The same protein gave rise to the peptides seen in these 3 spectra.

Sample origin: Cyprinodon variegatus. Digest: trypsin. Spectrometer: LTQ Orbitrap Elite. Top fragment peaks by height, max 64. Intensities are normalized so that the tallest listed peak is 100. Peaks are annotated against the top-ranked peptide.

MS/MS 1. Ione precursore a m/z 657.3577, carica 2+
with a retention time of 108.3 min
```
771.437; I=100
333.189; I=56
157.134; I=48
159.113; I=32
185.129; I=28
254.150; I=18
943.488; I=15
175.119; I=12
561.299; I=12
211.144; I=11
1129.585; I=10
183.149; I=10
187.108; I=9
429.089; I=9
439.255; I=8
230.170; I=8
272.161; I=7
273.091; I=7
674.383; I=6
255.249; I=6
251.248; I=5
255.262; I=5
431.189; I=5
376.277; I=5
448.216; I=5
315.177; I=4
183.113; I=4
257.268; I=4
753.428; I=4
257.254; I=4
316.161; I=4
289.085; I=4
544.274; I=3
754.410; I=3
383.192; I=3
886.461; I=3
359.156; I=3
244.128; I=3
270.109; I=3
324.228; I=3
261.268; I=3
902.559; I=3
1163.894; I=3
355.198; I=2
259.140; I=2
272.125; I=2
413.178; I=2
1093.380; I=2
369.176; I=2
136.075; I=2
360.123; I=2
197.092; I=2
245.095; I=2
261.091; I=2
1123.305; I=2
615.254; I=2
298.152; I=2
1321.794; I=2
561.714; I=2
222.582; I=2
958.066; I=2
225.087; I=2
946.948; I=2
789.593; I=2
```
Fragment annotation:
175.12  y1
333.19  y3
448.22  y4
561.30  y5
674.38  y6
771.44  y7
886.46  y8
943.49  y9
1129.59  y11
185.13  b2
272.16  b3
259.14  y2-17
315.18  y3-18
316.16  y3-17
431.19  y4-17
544.27  y5-17
754.41  y7-17
254.15  b3-18
157.13  a2
159.11  internal-SV-28
183.15  internal-PL-28
187.11  internal-SV
211.14  internal-PL
244.13  internal-SVG
270.11  internal-GDP
272.13  internal-VGD
324.23  internal-PLL
359.16  internal-SVGD
369.18  internal-VGDP
383.19  internal-GDPL
439.26  internal-DPLL
Peptide candidates:
  AISVGDPLLDGTR - 99%

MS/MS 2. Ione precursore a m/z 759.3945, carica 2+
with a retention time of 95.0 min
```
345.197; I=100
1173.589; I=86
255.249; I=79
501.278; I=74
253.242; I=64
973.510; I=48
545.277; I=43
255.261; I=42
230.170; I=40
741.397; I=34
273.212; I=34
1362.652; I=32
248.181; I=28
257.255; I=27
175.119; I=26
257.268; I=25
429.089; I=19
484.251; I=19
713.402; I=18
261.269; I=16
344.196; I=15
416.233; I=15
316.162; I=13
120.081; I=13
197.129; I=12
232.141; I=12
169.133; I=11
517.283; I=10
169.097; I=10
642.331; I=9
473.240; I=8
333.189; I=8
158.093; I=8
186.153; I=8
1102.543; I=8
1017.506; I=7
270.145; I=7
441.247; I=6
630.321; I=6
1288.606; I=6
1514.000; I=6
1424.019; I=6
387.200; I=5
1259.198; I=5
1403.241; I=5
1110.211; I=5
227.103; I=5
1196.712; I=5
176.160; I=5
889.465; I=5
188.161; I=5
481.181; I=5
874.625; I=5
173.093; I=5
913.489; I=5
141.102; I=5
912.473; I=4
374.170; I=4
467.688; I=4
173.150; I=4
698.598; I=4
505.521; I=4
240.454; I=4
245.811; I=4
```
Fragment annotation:
175.12  y1
232.14  y2
333.19  y3
501.28  y5
630.32  y6
973.51  y9
1102.54  y10
1173.59  y11
345.20  b1
416.23  b2
545.28  b3
642.33  b4
741.40  b5
1017.51  b7
158.09  y1-17
316.16  y3-17
387.20  y4-17
484.25  y5-17
517.28  a3
713.40  a5
141.10  internal-PA-28
169.10  internal-PA
169.13  internal-PV-28
173.09  internal-AT
197.13  internal-PV
227.10  internal-EP
270.15  internal-PAT
344.20  internal-PVF
374.17  internal-FEP
473.24  internal-EPVF
120.08  immonium F
230.17  cleaved tag
Peptide candidates:
  [TMT6plex]-N[Deamidated]AEPVFEPATGR - 99%

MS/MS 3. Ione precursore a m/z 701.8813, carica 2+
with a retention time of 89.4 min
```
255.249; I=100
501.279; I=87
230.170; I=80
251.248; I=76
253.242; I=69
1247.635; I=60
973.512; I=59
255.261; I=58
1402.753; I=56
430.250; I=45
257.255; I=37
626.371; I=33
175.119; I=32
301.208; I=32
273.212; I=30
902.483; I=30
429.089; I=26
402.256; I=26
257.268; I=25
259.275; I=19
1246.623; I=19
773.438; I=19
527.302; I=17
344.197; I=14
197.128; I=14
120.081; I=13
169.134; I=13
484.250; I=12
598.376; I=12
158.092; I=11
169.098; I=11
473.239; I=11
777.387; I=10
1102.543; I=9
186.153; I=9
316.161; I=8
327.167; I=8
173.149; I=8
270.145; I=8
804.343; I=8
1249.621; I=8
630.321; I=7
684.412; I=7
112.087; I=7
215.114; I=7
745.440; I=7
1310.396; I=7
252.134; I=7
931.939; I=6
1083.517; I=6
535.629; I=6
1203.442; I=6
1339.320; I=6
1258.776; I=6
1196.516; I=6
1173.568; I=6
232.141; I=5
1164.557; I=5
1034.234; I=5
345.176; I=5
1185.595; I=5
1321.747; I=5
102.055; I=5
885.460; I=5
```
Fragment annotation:
175.12  y1
232.14  y2
501.28  y5
630.32  y6
777.39  y7
973.51  y9
301.21  b1
430.25  b2
527.30  b3
626.37  b4
773.44  b5
902.48  b6
158.09  y1-17
215.11  y2-17
316.16  y3-17
484.25  y5-17
273.21  a1
402.26  a2
598.38  a4
745.44  a5
1402.75  precursor
252.13  internal-PAT-18
270.15  internal-PAT
327.17  internal-PATG
344.20  internal-PVF
473.24  internal-EPVF
102.06  immonium E
112.09  immonium R-17
120.08  immonium F
230.17  cleaved tag
Peptide candidates:
  [TMT6plex]-AEPVFEPATGR - 99%

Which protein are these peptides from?
Aldehyde dehydrogenase 9 family, member A1a, tandem duplicate 2 (A0A3Q2CWT6).

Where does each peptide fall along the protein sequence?
NAEPVFEPATGR (38-49), AEPVFEPATGR (39-49), AISVGDPLLDGTR (325-337).

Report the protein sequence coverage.
25 of 505 amino acid residues (5%).